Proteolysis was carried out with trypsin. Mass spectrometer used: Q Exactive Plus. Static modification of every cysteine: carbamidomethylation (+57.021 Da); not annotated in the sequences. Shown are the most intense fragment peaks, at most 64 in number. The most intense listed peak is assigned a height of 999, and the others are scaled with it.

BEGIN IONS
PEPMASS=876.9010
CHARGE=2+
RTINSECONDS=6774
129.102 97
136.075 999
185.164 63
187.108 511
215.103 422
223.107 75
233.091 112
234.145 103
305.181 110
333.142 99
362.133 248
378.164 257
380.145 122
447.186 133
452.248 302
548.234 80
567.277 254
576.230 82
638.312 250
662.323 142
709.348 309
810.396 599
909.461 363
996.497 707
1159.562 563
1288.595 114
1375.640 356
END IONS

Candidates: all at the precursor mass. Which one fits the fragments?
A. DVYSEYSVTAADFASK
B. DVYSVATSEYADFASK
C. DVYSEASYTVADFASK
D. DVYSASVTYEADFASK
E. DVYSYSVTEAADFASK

Chosen: A (DVYSEYSVTAADFASK). Matched b and y ion counts: 14 for A, 9 for B, 10 for C, 9 for D and 10 for E.

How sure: 99%
What each peak is: y1-H2O at 129.102, imm(Y) at 136.075, a2 at 187.108, b2 at 215.103, y2 at 234.145, y3 at 305.181, internal-YSE-H2O at 362.133, b3 at 378.164, internal-YSE at 380.145, b4-H2O at 447.186, y4 at 452.248, y5 at 567.277, b5-H2O at 576.230, y6 at 638.312, y7 at 709.348, y8 at 810.396, y9 at 909.461, y10 at 996.497, y11 at 1159.562, y12 at 1288.595, y13 at 1375.640